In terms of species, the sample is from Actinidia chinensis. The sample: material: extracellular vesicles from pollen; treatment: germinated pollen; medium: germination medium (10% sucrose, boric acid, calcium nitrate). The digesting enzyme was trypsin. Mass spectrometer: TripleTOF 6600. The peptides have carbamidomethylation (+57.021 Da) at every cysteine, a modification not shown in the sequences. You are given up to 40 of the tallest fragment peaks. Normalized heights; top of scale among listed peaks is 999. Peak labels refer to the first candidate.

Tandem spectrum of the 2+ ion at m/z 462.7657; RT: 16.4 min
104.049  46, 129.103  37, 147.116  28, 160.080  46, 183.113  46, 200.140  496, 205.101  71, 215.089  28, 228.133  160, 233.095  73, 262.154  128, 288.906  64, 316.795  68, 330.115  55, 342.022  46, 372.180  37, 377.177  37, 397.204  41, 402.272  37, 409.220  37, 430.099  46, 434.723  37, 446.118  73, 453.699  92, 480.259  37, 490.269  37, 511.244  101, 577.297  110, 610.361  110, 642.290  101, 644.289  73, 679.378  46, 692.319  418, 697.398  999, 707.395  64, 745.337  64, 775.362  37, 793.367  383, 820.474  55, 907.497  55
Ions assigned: y4+ (402.272), y6+ (610.361), y7+ (697.398), b2+ (228.133), b7+ (707.395), y1-H2O+ (129.103), y7-H2O+ (679.378), a2+ (200.140), internal ISAH (409.220)
Sequence: NISAHIAAK [95%]
Monoisotopic mass: 923.5189 Da | Share of listed intensity explained: 44% | Bond coverage: 4 of 8 | Observed mass: 923.517 Da | Order not fixed by the main ion series: N1-I2, A4-H5, I6-A7, A8-K9